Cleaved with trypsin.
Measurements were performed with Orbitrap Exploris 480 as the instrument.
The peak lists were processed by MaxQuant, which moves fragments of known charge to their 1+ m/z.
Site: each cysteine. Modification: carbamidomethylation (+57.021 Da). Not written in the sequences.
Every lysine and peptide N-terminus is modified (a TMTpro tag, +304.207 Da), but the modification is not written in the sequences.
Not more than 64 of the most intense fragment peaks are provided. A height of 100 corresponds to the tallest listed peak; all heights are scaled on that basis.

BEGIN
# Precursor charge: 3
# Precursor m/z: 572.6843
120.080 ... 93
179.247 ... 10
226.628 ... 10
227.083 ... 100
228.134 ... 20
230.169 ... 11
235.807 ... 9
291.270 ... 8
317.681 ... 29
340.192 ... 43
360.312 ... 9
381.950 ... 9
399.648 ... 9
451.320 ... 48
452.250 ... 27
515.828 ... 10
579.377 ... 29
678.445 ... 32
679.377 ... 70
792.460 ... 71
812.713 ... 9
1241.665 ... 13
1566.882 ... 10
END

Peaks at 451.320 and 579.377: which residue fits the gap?
Subtraction gives 128.057, which matches the residue mass of glutamine (Q) (128.059).

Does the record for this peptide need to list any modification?
Yes, the peptide has oxidation on M1.

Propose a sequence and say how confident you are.
M[+15.9949]INLFVVQK (confidence 0.99)

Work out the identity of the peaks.
451.320	y1
579.377	y2
678.445	y3
452.250	b1
679.377	b3
792.460	b4
228.134	int(IN)
120.080	immonium F

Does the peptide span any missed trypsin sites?
Zero.